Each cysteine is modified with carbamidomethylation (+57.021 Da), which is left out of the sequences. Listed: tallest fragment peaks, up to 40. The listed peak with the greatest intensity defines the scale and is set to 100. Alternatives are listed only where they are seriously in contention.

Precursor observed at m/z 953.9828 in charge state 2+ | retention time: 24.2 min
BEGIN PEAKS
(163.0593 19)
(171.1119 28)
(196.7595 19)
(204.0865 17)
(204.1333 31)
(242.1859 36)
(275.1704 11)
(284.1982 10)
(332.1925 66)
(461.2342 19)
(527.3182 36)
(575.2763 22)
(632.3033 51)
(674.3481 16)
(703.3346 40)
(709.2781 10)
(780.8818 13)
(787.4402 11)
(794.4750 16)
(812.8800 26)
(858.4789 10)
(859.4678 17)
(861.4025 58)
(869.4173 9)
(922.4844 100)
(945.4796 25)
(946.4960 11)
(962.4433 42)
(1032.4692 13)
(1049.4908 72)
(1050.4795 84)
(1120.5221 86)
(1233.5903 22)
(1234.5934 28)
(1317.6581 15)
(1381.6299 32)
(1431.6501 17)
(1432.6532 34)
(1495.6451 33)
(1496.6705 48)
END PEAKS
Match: VALKDM(+15.99)LASTGTAGNEGAGK
Certainty: near certain, 99%
Modifications: oxidation on M6
Explained intensity: 62%
Cleavages seen: 16 of 19
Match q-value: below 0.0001
Fragment matches:
1120.5221,y13
1049.4908,y12
332.1925,y4
861.4025,y10
632.3033,y7
962.4433,y11
703.3346,y8
527.3182,b5
242.1859,LK internal
1495.6451,y16
204.1333,y2
1234.5934,y14 M+1
171.1119,b2
945.4796,parent-NH3++
1233.5903,y14
575.2763,y6
461.2342,y5
794.4750,b8-CH4SO
674.3481,b6
1032.4692,y12-NH3
275.1704,y3
787.4402,b7
284.1982,b3
858.4789,b8

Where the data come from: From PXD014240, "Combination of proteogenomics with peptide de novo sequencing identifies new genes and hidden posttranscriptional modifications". The sample analysed here came from Sordaria macrospora. Sample conditions: strain: R19027 (wild type); genotype: wild type; genome: PRJNA391581; material: mycelium; time: 7 days; medium: BMM liquid medium; method: trypsin digestion, pH 8. The enzyme used for digestion was trypsin.